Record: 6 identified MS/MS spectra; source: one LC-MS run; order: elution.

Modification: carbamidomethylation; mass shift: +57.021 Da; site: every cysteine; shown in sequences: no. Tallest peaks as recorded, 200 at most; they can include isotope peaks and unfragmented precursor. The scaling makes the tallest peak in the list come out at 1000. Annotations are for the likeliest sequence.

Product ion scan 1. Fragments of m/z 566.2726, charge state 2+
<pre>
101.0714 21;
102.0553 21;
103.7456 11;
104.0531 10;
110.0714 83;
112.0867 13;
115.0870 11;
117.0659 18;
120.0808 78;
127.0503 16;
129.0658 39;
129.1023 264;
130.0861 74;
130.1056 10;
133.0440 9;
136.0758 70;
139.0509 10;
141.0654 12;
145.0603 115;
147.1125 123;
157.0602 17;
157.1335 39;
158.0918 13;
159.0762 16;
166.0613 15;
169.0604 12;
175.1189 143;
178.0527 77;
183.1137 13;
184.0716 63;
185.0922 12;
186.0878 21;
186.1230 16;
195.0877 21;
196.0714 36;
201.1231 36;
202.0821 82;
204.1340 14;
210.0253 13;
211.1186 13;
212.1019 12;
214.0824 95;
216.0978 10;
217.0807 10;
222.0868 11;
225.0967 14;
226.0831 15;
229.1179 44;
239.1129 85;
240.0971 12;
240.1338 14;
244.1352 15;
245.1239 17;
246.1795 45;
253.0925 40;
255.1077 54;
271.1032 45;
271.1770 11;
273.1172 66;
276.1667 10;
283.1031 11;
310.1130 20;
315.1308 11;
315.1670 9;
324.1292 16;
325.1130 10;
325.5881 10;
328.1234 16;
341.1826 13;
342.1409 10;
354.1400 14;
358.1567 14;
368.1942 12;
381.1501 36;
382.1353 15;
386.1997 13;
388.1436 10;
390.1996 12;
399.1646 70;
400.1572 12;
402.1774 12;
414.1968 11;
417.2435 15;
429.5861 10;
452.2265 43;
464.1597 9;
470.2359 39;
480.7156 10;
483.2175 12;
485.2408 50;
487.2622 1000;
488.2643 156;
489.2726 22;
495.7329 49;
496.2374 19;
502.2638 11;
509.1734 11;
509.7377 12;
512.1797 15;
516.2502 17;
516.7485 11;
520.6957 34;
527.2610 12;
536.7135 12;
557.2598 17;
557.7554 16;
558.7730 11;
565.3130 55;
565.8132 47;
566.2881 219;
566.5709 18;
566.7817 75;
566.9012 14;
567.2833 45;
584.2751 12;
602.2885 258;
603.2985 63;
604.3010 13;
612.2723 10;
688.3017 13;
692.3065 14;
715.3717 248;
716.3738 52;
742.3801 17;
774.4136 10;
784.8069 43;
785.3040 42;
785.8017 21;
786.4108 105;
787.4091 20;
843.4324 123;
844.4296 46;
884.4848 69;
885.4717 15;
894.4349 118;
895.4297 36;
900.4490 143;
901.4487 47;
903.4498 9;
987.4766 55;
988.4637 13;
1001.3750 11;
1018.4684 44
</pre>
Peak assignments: y1 +R 175.1189, y2 +T 276.1667, y4 +PN 487.2622, y5 +D 602.2885, y6 +L 715.3717, y7 +A 786.4108, y8 +G 843.4324, y9 +G 900.4490, y10 +S 987.4766, b2 +GS 145.0603, y1-NH3 158.0918, y4-NH3 470.2359, y5-H2O 584.2751, y10-H2O++ 485.2408, b2-H2O 127.0503, b3-H2O 214.0824, b4-H2O 271.1032, b5-H2O 328.1234, b6-H2O 399.1646, a2 117.0659, parent-H2O++ 557.2598, internal GA-CO 101.0714, internal GA 129.0658, internal SGG-H2O 184.0716, internal GGA 186.0878, internal LD-CO 201.1231, internal SGG 202.0821, internal PN 212.1019, internal NT 216.0978, internal LD 229.1179, internal SGGA 273.1172, immonium R-NH3 112.0867, y4 13C 488.2643, y6 13C 716.3738, y7 13C 787.4091, y8 13C 844.4296, y9 13C 901.4487
Suggested sequence: GSSGGALDPNTR (prob. 99%)

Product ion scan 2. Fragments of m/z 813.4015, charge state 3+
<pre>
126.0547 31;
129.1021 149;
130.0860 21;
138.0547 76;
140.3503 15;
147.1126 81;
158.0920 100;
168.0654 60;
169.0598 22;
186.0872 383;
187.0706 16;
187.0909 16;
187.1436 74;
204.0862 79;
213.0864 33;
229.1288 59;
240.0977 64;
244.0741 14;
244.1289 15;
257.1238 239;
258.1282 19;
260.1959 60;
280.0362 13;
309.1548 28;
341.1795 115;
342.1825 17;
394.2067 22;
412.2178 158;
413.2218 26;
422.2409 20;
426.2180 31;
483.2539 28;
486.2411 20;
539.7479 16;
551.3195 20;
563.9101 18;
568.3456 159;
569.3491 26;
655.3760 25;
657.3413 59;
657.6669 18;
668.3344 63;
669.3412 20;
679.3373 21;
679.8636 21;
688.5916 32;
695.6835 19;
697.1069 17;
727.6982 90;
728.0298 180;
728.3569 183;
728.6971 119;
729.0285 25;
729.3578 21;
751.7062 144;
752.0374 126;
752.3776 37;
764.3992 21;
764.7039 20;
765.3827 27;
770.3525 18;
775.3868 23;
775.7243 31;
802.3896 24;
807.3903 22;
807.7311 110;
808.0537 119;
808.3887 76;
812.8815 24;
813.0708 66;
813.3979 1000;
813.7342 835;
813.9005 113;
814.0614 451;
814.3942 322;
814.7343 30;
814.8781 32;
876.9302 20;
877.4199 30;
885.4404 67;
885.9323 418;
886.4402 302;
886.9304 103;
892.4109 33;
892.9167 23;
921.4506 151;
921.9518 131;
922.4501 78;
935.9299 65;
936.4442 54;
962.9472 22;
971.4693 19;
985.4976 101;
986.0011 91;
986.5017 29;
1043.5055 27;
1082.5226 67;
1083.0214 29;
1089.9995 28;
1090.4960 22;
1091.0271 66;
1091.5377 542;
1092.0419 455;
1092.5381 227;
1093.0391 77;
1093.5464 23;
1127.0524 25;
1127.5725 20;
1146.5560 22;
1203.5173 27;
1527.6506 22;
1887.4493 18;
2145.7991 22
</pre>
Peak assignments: y1 +K 147.1126, y2 +L 260.1959, y5 +PPN 568.3456, y6 +S 655.3760, y18++ 885.9323, y19++ +A 921.4506, y20++ +K 985.4976, y22++ +PD 1091.5377, y22+++ 728.0298, y23++ +A 1127.0524, y23+++ 751.7062, y24+++ +A 775.3868, b2 +NA 186.0872, b3 +A 257.1238, b7 668.3344, b8 +P 765.3827, b19++ 892.4109, b20++ +S 935.9299, b23++ +PPN 1089.9995, y1-H2O 129.1021, y1-NH3 130.0860, y5-NH3 551.3195, y18-H2O++ 876.9302, y18-NH3++ 877.4199, y22-H2O++ 1082.5226, b2-NH3 169.0598, b3-NH3 240.0977, a2 158.0920, a3 229.1288, parent-H2O+++ 807.3903, parent-NH3+++ 807.7311, parent+++ 813.3979, internal PD 213.0864, internal DK 244.1289, internal PPN 309.1548, internal PDK 341.1795, internal APDK 412.2178, internal PPNL 422.2409, b2 13C 187.0909, b3 13C 258.1282, internal PDK 13C 342.1825, internal APDK 13C 413.2218, y5 13C 569.3491, b7 13C 669.3412, y23+++ 13C 752.0374, y23+++ 13C2 752.3776, y24+++ 13C 775.7243, parent+++ 13C 813.7342, parent+++ 13C2 814.0614, parent+++ 13C3 814.3942, y18++ 13C 886.4402, b19++ 13C 892.9167, y19++ 13C 921.9518, y19++ 13C2 922.4501, y20++ 13C 986.0011, y20++ 13C2 986.5017, y22-H2O++ 13C 1083.0214, b23++ 13C 1090.4960, y22++ 13C 1092.0419, y22++ 13C2 1092.5381, y22++ 13C3 1093.0391
Suggested sequence: NAAPDKAPGSGDRVSGSSQ(+0.98)SPPNLK (prob. 90%)

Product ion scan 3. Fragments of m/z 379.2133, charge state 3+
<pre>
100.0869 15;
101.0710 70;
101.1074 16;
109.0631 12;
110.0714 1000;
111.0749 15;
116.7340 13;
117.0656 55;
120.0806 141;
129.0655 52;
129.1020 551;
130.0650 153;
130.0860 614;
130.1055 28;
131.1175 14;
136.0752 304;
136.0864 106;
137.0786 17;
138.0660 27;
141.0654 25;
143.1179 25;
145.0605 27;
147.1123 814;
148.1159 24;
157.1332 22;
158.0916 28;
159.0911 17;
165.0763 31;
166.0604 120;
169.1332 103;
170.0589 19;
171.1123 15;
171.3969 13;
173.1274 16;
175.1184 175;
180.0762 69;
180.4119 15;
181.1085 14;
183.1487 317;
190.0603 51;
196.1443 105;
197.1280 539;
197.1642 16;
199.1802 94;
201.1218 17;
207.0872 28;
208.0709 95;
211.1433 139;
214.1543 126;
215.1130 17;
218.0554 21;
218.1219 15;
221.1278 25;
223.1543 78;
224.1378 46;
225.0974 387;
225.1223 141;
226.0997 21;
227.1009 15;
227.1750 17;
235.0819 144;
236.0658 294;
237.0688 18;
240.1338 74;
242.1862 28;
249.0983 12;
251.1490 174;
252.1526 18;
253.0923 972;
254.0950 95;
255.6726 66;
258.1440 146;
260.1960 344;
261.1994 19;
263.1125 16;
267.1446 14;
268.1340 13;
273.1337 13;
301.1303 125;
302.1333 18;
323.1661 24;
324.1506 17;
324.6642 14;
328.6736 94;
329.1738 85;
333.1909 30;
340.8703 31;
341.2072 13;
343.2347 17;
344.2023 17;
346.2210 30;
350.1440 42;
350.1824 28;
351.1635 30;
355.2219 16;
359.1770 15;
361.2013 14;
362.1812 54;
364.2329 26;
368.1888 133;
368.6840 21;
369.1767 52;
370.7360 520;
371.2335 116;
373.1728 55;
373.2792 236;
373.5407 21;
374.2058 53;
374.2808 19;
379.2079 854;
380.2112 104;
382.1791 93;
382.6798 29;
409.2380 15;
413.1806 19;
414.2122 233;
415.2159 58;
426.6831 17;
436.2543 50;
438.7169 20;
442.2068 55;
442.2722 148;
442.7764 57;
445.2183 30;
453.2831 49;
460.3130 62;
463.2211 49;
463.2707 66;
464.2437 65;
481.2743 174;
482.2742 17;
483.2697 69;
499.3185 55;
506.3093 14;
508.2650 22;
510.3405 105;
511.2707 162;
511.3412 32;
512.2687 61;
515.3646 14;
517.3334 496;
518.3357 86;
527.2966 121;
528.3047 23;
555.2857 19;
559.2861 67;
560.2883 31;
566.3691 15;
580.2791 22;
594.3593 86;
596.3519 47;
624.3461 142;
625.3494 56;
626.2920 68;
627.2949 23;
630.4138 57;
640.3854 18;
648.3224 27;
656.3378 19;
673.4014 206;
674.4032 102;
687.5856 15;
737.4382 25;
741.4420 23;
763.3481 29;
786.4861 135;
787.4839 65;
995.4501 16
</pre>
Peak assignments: y1 +K 147.1123, y2 +I 260.1960, y3 +L 373.2792, y4 +H 510.3405, y4++ 255.6726, y5 +Y 673.4014, y6 +L 786.4861, y7++ +P 442.2722, y8+++ +H 340.8703, b2 +DH 253.0923, b3 +P 350.1440, b5 +LY 626.2920, b6 +H 763.3481, b6++ 382.1791, b7++ +L 438.7169, y1-H2O 129.1020, y1-NH3 130.0860, y2-H2O 242.1862, b2-H2O 235.0819, b4-H2O 445.2183, b6-H2O++ 373.1728, a2 225.0974, parent-NH3+++ 373.5407, internal PL-CO 183.1487, internal LI-CO 199.1802, internal PL 211.1433, internal HL-CO 223.1543, internal LI 227.1750, internal HL 251.1490, internal YH-CO 273.1337, internal YH 301.1303, internal HLI 364.2329, internal PLY 374.2058, internal LYH 414.2122, internal LYHL 527.2966, internal PLYHL 624.3461, immonium K 101.1074, immonium H 110.0714, immonium Y 136.0752, immonium H 13C 111.0749, y1-H2O 13C 130.1055, immonium Y 13C 137.0786, y1 13C 148.1159, a2 13C 226.0997, internal HL 13C 252.1526, b2 13C 254.0950, y2 13C 261.1994, internal YH 13C 302.1333, y8+++ 13C 341.2072, y3 13C 374.2808, b6++ 13C 382.6798, internal LYH 13C 415.2159, y7++ 13C 442.7764, y4 13C 511.3412, internal LYHL 13C 528.3047, internal PLYHL 13C 625.3494, b5 13C 627.2949, y5 13C 674.4032, y6 13C 787.4839
Suggested sequence: DHPLYHLIK (prob. 99%)

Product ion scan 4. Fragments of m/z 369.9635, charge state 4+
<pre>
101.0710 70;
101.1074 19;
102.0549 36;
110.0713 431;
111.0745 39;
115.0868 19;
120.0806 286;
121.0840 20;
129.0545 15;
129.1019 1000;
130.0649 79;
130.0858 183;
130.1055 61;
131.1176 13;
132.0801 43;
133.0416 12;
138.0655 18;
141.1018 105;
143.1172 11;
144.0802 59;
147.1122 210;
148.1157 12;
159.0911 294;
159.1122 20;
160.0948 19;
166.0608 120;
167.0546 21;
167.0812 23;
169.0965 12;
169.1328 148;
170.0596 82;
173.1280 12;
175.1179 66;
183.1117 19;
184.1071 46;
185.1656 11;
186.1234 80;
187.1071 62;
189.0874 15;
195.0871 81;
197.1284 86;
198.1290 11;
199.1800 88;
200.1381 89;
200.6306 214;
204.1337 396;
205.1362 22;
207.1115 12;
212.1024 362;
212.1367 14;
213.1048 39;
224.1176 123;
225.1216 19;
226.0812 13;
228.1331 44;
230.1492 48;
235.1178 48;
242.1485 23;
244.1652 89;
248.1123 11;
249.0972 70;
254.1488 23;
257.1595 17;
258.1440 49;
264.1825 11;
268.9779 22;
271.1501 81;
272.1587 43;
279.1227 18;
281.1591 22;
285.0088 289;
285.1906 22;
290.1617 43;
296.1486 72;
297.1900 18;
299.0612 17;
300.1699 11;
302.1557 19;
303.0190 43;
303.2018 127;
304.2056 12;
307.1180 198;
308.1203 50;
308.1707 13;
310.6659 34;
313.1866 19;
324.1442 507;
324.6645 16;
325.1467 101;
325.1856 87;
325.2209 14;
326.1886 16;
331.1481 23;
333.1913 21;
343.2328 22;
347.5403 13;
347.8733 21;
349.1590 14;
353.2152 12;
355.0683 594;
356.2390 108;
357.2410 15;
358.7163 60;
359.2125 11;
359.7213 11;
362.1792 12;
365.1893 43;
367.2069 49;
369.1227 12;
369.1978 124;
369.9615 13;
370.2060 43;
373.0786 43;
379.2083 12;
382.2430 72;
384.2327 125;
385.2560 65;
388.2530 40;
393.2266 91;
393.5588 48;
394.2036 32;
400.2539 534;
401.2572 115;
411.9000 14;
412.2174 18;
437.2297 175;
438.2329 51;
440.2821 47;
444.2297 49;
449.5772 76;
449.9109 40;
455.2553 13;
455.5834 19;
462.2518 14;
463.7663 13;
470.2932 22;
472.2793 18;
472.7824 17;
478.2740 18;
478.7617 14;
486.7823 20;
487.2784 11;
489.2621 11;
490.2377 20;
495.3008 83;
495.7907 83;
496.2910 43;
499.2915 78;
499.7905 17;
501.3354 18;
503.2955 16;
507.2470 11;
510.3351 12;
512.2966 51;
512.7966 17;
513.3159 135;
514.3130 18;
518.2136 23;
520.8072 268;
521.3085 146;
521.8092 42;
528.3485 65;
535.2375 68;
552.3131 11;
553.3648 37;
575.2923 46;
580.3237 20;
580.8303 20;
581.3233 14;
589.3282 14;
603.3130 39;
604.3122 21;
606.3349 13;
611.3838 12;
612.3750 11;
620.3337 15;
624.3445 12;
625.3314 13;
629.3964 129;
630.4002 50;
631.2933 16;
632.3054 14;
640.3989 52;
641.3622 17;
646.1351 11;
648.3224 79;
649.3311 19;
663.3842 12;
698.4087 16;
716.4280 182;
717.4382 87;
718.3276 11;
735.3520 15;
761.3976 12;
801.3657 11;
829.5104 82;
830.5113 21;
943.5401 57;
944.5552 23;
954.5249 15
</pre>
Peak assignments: y1 +K 147.1122, y2 +G 204.1337, y3 +V 303.2018, y4 +P 400.2539, y4++ 200.6306, y5 +K 528.3485, y6 +T 629.3964, y7 +S 716.4280, y7++ 358.7163, y8 +I 829.5104, y9++ +N 472.2793, y10++ +P 520.8072, y10+++ 347.5403, y11+++ +H 393.2266, y12+++ +W 455.2553, b2 +LW 300.1699, b3 +H 437.2297, b5 +PN 648.3224, b5++ 324.6645, y1-H2O 129.1019, y1-NH3 130.0858, y2-H2O 186.1234, y2-NH3 187.1071, y3-H2O 285.1906, y4-H2O 382.2430, y6-H2O 611.3838, y6-NH3 612.3750, y9-NH3++ 463.7663, y10-NH3++ 512.2966, b5-NH3 631.2933, parent++++ 369.9615, internal PVG 254.1488, internal PNI 325.1856, internal KPV 325.2209, internal HPN 349.1590, internal PNIS 412.2174, internal WHPN 535.2375, internal PNISTK 641.3622, immonium K 101.1074, immonium H 110.0713, immonium W 159.0911, immonium H 13C 111.0745, y1-H2O 13C 130.1055, y1 13C 148.1157, immonium W 13C 160.0948, y2 13C 205.1362, y3 13C 304.2056, internal PNI 13C 326.1886, y11+++ 13C 393.5588, y4 13C 401.2572, b3 13C 438.2329, y9++ 13C 472.7824, y10-NH3++ 13C 512.7966, y10++ 13C 521.3085, y10++ 13C2 521.8092, y6 13C 630.4002, b5 13C 649.3311, y8 13C 830.5113
Suggested sequence: LWHPNISTKPVGK (prob. 99%)

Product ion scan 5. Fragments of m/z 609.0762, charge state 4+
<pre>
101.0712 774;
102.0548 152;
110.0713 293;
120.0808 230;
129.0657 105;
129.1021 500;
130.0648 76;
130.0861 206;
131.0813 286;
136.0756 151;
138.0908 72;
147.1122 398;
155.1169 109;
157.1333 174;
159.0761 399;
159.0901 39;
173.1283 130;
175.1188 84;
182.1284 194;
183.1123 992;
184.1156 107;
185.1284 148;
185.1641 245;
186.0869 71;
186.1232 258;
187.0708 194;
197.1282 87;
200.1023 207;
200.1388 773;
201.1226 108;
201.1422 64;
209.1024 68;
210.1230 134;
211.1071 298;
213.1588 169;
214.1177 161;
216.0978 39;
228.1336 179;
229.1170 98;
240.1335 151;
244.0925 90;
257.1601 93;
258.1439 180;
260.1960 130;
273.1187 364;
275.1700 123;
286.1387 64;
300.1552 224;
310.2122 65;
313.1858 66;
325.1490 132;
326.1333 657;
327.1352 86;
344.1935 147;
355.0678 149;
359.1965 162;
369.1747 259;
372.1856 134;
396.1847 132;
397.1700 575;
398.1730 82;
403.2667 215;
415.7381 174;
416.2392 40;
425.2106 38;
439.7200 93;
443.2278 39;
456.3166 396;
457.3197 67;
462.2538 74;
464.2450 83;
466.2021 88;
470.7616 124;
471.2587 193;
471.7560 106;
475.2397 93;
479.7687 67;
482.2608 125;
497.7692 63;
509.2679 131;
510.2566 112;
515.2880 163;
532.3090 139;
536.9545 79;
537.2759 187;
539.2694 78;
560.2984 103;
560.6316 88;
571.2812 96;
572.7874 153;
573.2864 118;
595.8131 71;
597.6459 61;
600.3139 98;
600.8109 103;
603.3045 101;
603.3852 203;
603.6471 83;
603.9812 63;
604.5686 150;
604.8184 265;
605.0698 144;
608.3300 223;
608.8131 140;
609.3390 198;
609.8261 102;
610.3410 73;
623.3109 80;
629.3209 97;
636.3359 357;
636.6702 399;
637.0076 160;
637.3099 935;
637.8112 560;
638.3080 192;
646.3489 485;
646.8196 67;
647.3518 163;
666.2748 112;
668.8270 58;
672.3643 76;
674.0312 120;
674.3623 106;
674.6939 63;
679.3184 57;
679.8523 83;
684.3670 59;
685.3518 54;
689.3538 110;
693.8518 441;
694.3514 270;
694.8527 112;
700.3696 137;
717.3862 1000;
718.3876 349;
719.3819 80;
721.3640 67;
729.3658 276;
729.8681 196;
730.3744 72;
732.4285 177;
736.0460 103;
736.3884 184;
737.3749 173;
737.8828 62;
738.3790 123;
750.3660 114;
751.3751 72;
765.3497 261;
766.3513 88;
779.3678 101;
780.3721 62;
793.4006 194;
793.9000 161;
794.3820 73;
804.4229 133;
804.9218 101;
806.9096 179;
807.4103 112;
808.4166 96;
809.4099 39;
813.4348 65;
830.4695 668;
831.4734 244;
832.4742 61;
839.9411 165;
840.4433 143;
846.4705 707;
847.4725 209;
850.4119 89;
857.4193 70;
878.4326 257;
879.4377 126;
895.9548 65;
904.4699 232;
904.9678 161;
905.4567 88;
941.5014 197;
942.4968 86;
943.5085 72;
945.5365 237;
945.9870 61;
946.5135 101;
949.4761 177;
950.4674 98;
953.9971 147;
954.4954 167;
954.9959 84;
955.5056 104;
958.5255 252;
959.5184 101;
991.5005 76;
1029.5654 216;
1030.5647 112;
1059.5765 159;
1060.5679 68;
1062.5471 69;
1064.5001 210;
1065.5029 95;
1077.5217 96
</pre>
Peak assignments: y1 +K 147.1122, y2 +Q 275.1700, y2++ 138.0908, y3 +K 403.2667, y4 +E 532.3090, y5 +N 646.3489, y6 +A 717.3862, y6++ 359.1965, y7 +L 830.4695, y7++ 415.7381, y8 +Q 958.5255, y8++ 479.7687, y9 +A 1029.5654, y9++ 515.2880, y14++ 804.4229, y15++ +A 839.9411, y15+++ 560.2984, y16++ +E 904.4699, y17++ +V 953.9971, y17+++ 636.3359, y18+++ +I 674.0312, y20+++ +DA 736.0460, b2 +QV 228.1336, y1-H2O 129.1021, y1-NH3 130.0861, y2-H2O 257.1601, y2-NH3 258.1439, y5-NH3 629.3209, y7-NH3 813.4348, y8-NH3 941.5014, y8-H2O++ 470.7616, y8-NH3++ 471.2587, y16-NH3++ 895.9548, b2-H2O 210.1230, b2-NH3 211.1071, b3-H2O 325.1490, b3-NH3 326.1333, b4-H2O 396.1847, b4-NH3 397.1700, b5-H2O 509.2679, b5-NH3 510.2566, b7-H2O 737.3749, b8-NH3 809.4099, b10-H2O++ 537.2759, b11-H2O++ 572.7874, b12-H2O++ 637.3099, b13-H2O++ 693.8518, b14-H2O++ 729.3658, b15-H2O++ 793.4006, a1 101.0712, a2 200.1388, parent-H2O++++ 604.5686, parent-NH3++++ 604.8184, internal AI-CO 157.1333, internal DA-CO 159.0761, internal AI 185.1284, internal IV-CO 185.1641, internal AN 186.0869, internal DA 187.0708, internal QA 200.1023, internal VE-CO 201.1226, internal AH 209.1024, internal IV 213.1588, internal NE-CO 216.0978, internal VE 229.1170, internal NE 244.0925, internal VDA 286.1387, internal DAI 300.1552, internal IAQ 313.1858, internal NEK 372.1856, internal EAHQ 466.2021, immonium E 102.0548, immonium H 110.0713, a2 13C 201.1422, b3-NH3 13C 327.1352, b4-NH3 13C 398.1730, y7++ 13C 416.2392, y8-NH3++ 13C 471.7560, y15+++ 13C 560.6316, b11-H2O++ 13C 573.2864, parent-NH3++++ 13C 605.0698, y17+++ 13C 636.6702, y17+++ 13C2 637.0076, b12-H2O++ 13C 637.8112, b12-H2O++ 13C2 638.3080, y5 13C 647.3518, y18+++ 13C 674.3623, y18+++ 13C2 674.6939, b13-H2O++ 13C 694.3514, b13-H2O++ 13C2 694.8527, y6 13C 718.3876, b14-H2O++ 13C 729.8681, b14-H2O++ 13C2 730.3744, b7-H2O 13C 738.3790, b15-H2O++ 13C 793.9000, y14++ 13C 804.9218, y7 13C 831.4734, y7 13C2 832.4742, y15++ 13C 840.4433, y16++ 13C 904.9678, y8-NH3 13C 942.4968, y8-NH3 13C2 943.5085, y17++ 13C 954.4954, y17++ 13C2 954.9959, y17++ 13C3 955.5056, y9 13C 1030.5647
Suggested sequence: QVDAIVEAHQAEIAQLANEKQK (prob. 99%)

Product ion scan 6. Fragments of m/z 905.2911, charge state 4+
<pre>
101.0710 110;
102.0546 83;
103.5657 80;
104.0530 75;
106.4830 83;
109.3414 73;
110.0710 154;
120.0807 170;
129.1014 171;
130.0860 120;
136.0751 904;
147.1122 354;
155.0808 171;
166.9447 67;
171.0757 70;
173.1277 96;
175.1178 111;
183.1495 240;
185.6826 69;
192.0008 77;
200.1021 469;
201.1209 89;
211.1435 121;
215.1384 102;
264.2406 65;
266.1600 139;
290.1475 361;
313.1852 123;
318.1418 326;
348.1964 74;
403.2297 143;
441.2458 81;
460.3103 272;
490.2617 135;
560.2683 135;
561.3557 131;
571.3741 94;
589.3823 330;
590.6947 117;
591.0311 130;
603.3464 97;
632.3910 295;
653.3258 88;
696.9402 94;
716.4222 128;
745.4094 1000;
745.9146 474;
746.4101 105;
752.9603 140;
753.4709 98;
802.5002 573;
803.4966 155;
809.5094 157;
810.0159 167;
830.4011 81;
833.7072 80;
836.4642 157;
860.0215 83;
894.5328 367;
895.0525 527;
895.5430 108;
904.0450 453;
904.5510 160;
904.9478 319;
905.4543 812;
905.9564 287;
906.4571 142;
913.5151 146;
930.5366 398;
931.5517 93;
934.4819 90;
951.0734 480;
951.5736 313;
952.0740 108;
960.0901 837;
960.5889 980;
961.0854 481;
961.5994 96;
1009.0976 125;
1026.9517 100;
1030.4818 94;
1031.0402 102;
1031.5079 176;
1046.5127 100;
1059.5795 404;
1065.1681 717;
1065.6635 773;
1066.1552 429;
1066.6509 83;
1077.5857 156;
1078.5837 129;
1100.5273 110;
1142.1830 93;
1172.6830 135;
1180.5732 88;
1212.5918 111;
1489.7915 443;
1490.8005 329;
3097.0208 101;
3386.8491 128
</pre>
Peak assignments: y1 +K 147.1122, y4 +SLI 460.3103, y5 +T 561.3557, y6 +A 632.3910, y8 +GI 802.5002, y10 +EQ 1059.5795, y11 +L 1172.6830, y14 +PGY 1489.7915, y14++ 745.4094, b2 +LP 211.1435, b3 +H 348.1964, b5 +KL 589.3823, b13++ 752.9603, b14++ +L 809.5094, b15++ +T 860.0215, b17++ +SL 960.0901, b19++ +PL 1065.1681, b21++ +PG 1142.1830, y1-H2O 129.1014, y1-NH3 130.0860, y9-NH3 913.5151, b5-H2O 571.3741, b16-H2O++ 894.5328, b16-NH3++ 895.0525, b17-H2O++ 951.0734, a2 183.1495, internal PG 155.0808, internal SL-CO 173.1277, internal SL 201.1209, internal LT 215.1384, internal HK 266.1600, internal PGY 318.1418, internal PGYLE 560.2683, immonium Q 101.0710, immonium E 102.0546, immonium H 110.0710, immonium Y 136.0751, y14++ 13C 745.9146, y14++ 13C2 746.4101, y8 13C 803.4966, b14++ 13C 810.0159, b17-H2O++ 13C 951.5736, b17-H2O++ 13C2 952.0740, b17++ 13C 960.5889, b17++ 13C2 961.0854, b19++ 13C 1065.6635, y14 13C 1490.8005
Suggested sequence: LPHKLPPLREPILLTSLPLPGYLEQGIATSLIK (prob. 90%)

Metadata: This one is from Homo sapiens. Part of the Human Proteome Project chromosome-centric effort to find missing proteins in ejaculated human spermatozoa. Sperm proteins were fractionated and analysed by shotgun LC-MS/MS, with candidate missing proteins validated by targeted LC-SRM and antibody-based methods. Sample details: material: ejaculated spermatozoa. For digestion, trypsin was used. The spectra were recorded with HCD fragmentation.